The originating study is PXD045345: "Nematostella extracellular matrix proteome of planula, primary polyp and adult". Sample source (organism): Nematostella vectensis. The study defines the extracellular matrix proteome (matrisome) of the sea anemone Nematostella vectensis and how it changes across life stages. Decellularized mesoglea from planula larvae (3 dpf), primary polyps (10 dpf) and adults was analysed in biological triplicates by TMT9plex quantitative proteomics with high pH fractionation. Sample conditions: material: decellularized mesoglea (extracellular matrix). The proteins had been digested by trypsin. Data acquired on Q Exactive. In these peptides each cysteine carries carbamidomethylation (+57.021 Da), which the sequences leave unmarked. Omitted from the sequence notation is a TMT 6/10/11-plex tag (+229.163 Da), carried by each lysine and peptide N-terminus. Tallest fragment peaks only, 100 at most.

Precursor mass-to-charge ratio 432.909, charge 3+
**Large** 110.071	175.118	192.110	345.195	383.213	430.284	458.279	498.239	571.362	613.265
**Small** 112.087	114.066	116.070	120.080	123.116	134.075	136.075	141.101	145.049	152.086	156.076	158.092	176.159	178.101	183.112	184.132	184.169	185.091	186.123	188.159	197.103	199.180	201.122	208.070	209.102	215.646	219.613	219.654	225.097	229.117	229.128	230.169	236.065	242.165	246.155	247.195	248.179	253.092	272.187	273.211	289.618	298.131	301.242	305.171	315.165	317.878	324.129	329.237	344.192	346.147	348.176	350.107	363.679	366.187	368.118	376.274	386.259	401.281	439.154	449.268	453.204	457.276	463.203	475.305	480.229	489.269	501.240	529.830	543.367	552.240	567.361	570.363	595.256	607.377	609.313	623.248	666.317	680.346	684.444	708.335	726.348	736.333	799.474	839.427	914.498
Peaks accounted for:
- imm. H, 110.07
- imm. R-NH3, 112.09
- y1-NH3, 158.09
- y1, 175.12
- y3^2, 192.11
- LD-CO internal, 201.12
- HA internal, 209.10
- DH-CO internal, 225.10
- LD internal, 229.12
- y2-NH3, 229.13
- whole tag, 230.17
- y2, 246.16
- DH internal, 253.09
- y5-H2O^2, 298.13
- DHA internal, 324.13
- b1, 345.20
- y6^2, 363.68
- y3-NH3, 366.19
- DDH internal, 368.12
- y3, 383.21
- a2, 430.28
- DDHA internal, 439.15
- b2, 458.28
- y4-H2O, 480.23
- y4, 498.24
- a3, 543.37
- b3, 571.36
- y5-H2O, 595.26
- y5, 613.27
- b4, 684.44
- y6-H2O, 708.34
- y6, 726.35
- b5, 799.47
- y7, 839.43
- b6, 914.50
Interpretation: DLILDDHAR
Match probability: 0.99
Monoisotopic mass: 1295.7037 Da
Explained intensity: 81%